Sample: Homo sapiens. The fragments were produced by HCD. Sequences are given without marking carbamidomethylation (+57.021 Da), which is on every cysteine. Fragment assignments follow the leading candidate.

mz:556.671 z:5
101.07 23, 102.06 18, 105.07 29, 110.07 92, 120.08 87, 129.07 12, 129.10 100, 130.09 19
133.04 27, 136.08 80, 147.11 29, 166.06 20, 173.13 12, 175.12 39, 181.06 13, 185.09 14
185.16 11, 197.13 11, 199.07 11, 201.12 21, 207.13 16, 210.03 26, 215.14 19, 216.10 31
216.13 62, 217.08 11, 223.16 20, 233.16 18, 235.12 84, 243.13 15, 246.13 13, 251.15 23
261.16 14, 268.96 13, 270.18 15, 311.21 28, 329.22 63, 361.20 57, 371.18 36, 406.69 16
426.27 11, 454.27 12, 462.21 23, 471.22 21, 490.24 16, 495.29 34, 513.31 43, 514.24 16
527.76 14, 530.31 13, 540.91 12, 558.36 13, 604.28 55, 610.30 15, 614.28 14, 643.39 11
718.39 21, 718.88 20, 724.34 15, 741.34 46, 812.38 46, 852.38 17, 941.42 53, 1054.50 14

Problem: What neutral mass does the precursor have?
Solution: 2778.319 Da, from (m/z − 1.00728) × 5.

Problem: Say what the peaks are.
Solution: 175.12 is y(1), 361.20 is y(2), 490.24 is y(3), 604.28 is y(4), 741.34 is y(5), 371.18 is y(5)²⁺, 812.38 is y(6), 406.69 is y(6)²⁺, 941.42 is y(7), 471.22 is y(7)²⁺, 1054.50 is y(8), 527.76 is y(8)²⁺, 852.38 is y(13)²⁺, 614.28 is y(14)³⁺, 216.13 is b(2), 329.22 is b(3), 426.27 is b(4), 513.31 is b(5), 462.21 is y(7)-H2O²⁺, 311.21 is b(3)-H2O, 495.29 is b(5)-H2O, 173.13 is internal SI-CO, 185.09 is internal PS, 197.13 is internal IT-H2O, 199.07 is internal TD-H2O, 201.12 is internal SI, 215.14 is internal IT, 217.08 is internal TD, 235.12 is internal PH, 243.13 is internal IE, 610.30 is internal PHFID, 724.34 is internal PHFIDN, 102.06 is immonium E, 110.07 is immonium H, 120.08 is immonium F, 133.04 is immonium C(cam)

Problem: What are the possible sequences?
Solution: SKIPSITDPHFIDNCIEAHNEWR
Confidence in the match: almost certain, 99%

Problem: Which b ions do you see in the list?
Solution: b2, b3, b4 and b5.

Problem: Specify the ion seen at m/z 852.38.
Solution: The peak at m/z 852.38 is the ion y(13)²⁺, which here means the last 13 residues (FIDNCIEAHNEWR), charge 2+.

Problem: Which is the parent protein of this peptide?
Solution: GLIPR1-like protein 1 (GLIPR1L1, Q6UWM5), residues 23 to 45.